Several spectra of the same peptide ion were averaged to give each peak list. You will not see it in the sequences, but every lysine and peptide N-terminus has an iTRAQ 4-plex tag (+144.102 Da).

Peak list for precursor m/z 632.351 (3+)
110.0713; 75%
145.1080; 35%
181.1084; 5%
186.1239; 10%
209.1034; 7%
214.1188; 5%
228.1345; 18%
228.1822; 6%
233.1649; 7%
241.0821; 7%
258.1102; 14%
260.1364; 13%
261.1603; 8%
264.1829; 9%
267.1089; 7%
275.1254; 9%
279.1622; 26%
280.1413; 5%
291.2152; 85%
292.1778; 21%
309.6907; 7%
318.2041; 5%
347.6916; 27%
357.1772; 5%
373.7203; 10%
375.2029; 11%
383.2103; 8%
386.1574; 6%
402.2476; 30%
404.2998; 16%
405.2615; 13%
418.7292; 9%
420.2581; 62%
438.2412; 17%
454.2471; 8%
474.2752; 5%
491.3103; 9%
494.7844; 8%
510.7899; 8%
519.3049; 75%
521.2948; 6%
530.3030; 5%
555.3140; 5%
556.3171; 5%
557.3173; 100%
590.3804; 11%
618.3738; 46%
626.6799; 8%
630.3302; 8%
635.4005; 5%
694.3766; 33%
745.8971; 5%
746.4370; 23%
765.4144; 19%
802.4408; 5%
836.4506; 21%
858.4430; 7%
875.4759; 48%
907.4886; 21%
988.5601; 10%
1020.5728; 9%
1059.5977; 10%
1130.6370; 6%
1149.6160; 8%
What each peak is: [(110.0713, "imm H"), (145.1080, "cleaved tag"), (181.1084, "int AH-CO"), (186.1239, "int NV-CO"), (209.1034, "int AH"), (214.1188, "int NV"), (228.1345, "int LN"), (258.1102, "int QE"), (264.1829, "a1"), (267.1089, "int HE"), (275.1254, "int HH"), (279.1622, "y3 2+"), (280.1413, "int AAH"), (291.2152, "y1"), (292.1778, "b1"), (347.6916, "y4 2+"), (357.1772, "int VQE"), (383.2103, "y5 2+"), (402.2476, "y2-H2O"), (405.2615, "b2"), (418.7292, "y6 2+"), (420.2581, "y2"), (454.2471, "y7 2+"), (491.3103, "a3"), (510.7899, "y8 2+"), (519.3049, "b3"), (557.3173, "y3"), (590.3804, "a4"), (618.3738, "b4"), (626.6799, "precursor-NH3 3+"), (630.3302, "y10-H2O 2+"), (694.3766, "y4"), (745.8971, "y12 2+"), (746.4370, "b5"), (765.4144, "y5"), (802.4408, "y13 2+"), (836.4506, "y6"), (858.4430, "b6-NH3"), (875.4759, "b6"), (907.4886, "y7"), (988.5601, "b7"), (1020.5728, "y8"), (1059.5977, "b8"), (1130.6370, "b9"), (1149.6160, "y9")]
Best candidate: FLNVQELAAAHHEK (near certain, 99%)
Mods: only the fixed ones
Monoisotopic mass: 1894.0305 Da
Matched intensity: 87%
Residues whose order the peaks leave open: none

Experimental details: The sample was sourced from Plasmodium falciparum. Precursors were fragmented using HCD.